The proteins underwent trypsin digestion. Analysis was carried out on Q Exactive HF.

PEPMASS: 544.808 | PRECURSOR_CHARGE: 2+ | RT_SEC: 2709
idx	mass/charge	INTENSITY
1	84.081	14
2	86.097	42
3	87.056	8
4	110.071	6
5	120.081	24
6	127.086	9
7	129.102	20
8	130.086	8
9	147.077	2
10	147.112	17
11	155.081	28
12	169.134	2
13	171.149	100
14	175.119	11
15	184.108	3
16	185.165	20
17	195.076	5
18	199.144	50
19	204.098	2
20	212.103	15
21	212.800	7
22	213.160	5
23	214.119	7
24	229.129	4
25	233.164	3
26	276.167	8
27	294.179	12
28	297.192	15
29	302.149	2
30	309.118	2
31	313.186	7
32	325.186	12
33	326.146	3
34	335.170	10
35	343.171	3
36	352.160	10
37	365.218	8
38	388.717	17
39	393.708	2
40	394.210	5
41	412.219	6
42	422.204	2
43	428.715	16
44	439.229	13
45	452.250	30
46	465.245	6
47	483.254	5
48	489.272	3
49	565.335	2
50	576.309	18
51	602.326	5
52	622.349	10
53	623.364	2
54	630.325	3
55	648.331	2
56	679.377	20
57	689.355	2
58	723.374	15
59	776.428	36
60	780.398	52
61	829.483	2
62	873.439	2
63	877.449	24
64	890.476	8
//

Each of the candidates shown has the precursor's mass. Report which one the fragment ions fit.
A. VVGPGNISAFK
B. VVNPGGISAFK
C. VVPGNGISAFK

B: VVNPGGISAFK. The number of matched b and y ions is 8 for A, 12 for B and 8 for C.

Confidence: 99%
Assignments:
171.149	a2
199.144	b2
86.097	immonium L/I
776.428	y8
452.250	y4
155.081	int PG
120.081	immonium F
679.377	y7
129.102	y1-H2O
147.112	y1
388.717	y8++
212.103	int NP
84.081	immonium K-NH3
294.179	y2
325.186	int PGGI
622.349	y6
127.086	int PG-CO
87.056	immonium N
890.476	y9
365.218	y3
130.086	y1-NH3
214.119	int VN
313.186	b3
412.219	int PGGIS
483.254	int PGGISA
184.108	int NP-CO
326.146	int NPGG
873.439	y9-NH3
565.335	y5